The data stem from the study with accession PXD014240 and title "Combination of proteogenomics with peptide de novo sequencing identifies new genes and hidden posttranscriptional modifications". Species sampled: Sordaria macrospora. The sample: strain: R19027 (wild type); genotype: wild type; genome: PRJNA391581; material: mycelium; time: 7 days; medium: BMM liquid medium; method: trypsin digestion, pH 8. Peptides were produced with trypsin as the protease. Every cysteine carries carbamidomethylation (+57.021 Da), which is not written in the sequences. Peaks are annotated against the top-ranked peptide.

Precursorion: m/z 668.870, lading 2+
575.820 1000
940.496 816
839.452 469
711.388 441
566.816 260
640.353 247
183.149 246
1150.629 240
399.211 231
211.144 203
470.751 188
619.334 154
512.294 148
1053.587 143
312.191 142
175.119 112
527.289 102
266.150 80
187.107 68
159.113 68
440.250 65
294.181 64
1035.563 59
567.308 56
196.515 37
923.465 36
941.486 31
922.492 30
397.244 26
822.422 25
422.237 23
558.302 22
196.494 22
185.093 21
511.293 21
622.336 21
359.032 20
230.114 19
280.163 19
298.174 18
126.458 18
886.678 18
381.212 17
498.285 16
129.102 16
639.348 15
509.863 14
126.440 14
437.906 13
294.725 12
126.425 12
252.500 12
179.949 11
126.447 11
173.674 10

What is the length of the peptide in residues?
12 residues.

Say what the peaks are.
159.11 a2
175.12 y1
183.15 internal-PL-CO
185.09 internal-SP
187.11 b2
211.14 internal-PL
230.11 internal-TQ
266.15 b3-H2O
280.16 internal-SPL-H2O
294.18 internal-PLT-H2O
298.17 internal-SPL
312.19 internal-PLT
397.24 b4
399.21 y3
440.25 internal-PLTQ
470.75 y8²⁺
512.29 y4
527.29 y9²⁺
566.82 y10-H2O²⁺
567.31 y10-NH3²⁺
575.82 y10²⁺
619.33 y11²⁺
622.34 y5-H2O
639.35 internal-PLTQAQ
640.35 y5
711.39 y6
822.42 y7-NH3
839.45 y7
922.49 y8-H2O
923.47 y8-NH3
940.50 y8
1035.56 y9-H2O
1053.59 y9
1150.63 y10

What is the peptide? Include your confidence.
1. VSPLTQAQISHR (firm)

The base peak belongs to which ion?
The annotation at m/z 575.820 is y10²⁺, which stands for the last 10 residues (PLTQAQISHR), charge 2+.

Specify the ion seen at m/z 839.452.
That peak, m/z 839.452, is y7: the last 7 residues (QAQISHR), charge 1+.